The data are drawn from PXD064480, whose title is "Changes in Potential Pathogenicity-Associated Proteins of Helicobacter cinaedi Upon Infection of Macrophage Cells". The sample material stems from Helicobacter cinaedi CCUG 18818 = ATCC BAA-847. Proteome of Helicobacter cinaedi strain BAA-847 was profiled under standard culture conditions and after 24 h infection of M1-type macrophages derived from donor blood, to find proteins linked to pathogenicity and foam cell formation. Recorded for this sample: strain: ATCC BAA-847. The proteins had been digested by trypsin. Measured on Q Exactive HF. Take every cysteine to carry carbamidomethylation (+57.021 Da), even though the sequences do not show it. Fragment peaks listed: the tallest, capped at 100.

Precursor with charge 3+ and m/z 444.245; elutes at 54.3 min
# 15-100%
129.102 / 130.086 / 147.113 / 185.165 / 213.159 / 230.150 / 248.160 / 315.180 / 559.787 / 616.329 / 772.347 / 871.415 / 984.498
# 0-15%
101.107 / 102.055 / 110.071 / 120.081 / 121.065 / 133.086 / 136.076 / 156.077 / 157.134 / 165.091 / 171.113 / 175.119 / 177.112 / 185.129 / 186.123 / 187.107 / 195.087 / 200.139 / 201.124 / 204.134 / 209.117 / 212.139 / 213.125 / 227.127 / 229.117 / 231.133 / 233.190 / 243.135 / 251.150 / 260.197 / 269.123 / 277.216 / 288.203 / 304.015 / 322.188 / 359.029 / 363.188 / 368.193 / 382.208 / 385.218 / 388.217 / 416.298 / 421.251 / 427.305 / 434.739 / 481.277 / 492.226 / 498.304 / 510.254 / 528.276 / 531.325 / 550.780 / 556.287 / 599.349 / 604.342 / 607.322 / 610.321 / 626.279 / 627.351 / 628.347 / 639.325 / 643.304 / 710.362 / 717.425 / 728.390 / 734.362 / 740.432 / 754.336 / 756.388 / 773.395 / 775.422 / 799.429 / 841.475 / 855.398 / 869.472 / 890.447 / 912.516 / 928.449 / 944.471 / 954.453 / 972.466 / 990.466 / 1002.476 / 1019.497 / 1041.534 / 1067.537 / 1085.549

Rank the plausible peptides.
1. VLVERLEEDTK (99%)

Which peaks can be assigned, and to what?
248.160 → y2
185.165 → a2
129.102 → y1-H2O
559.787 → y9(2+)
147.113 → y1
616.329 → y10(2+)
130.086 → y1-NH3
230.150 → y2-H2O
213.159 → b2
510.254 → y8(2+)
550.780 → y9-H2O(2+)
363.188 → y3
385.218 → int. VER
498.304 → int. LVER
1019.497 → y8
607.322 → y10-H2O(2+)
528.276 → int. ERLE
734.362 → y6
1002.476 → y8-NH3
492.226 → y4
231.133 → y2-NH3
102.055 → imm(E)
101.107 → imm(K)
890.447 → y7